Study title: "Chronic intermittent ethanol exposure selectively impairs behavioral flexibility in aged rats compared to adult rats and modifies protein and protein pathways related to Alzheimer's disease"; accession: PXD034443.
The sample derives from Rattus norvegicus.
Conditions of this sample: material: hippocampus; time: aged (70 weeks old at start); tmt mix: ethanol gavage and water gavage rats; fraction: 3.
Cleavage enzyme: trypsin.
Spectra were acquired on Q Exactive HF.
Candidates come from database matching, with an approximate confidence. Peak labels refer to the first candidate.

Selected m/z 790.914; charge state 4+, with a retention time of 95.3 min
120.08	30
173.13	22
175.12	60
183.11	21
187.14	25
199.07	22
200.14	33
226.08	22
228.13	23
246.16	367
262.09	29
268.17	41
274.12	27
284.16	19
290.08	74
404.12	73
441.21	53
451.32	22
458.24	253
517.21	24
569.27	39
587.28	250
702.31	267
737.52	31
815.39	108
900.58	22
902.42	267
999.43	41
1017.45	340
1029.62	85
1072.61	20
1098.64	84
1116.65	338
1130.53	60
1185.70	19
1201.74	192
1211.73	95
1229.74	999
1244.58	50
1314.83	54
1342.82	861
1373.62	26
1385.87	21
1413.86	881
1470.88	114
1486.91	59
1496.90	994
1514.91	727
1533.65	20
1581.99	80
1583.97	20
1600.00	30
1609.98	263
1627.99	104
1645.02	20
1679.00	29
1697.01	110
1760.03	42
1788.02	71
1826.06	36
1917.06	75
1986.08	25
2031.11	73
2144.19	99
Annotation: 175.12 is y1 +R, 246.16 is y2 +A, 458.24 is y4 +PD, 587.28 is y5 +E, 702.31 is y6 +D, 815.39 is y7 +L, 902.42 is y8 +S, 1017.45 is y9 +D, 1130.53 is y10 +L, 1244.58 is y11 +N, 1373.62 is y12 +E, 1533.65 is y13 +C(cam), 737.52 is b1 +(tmtpro)-K(tmtpro), 900.58 is b2 +Y, 1029.62 is b3 +E, 1116.65 is b4 +S, 1229.74 is b5 +I, 1342.82 is b6 +I, 1413.86 is b7 +A, 1514.91 is b8 +T, 1627.99 is b9 +L, 1788.02 is b10 +C(cam), 1917.06 is b11 +E, 2031.11 is b12 +N, 2144.19 is b13 +L, 441.21 is y4-17, 569.27 is y5-18, 999.43 is y9-18, 1098.64 is b4-18, 1211.73 is b5-18, 1496.90 is b8-18, 1609.98 is b9-18, 1201.74 is a5, 1314.83 is a6, 1385.87 is a7, 1486.91 is a8, 1600.00 is a9, 1760.03 is a10, 200.14 is int(NL-28), 228.13 is int(NL), 262.09 is int(C(cam)E-28), 274.12 is int(LC(cam)), 290.08 is int(C(cam)E), 404.12 is int(C(cam)EN), 517.21 is int(LC(cam)EN)
Peptide: (tmtpro)-K(tmtpro)YESIIATLC(cam)ENLDSLDEPDAR
Probability: 0.99
Modifications: a TMTpro tag on the N-terminus, a TMTpro tag on K1 and carbamidomethylation on C10 | Chemical formula: C124[13C]14H224N30[15N]4O47S | Intensity explained: 93% | Cleavages seen: 20 of 21 | Organism: Rattus norvegicus | Neutral mass: 3159.627 Da | Specificity: one end was not made by the enzyme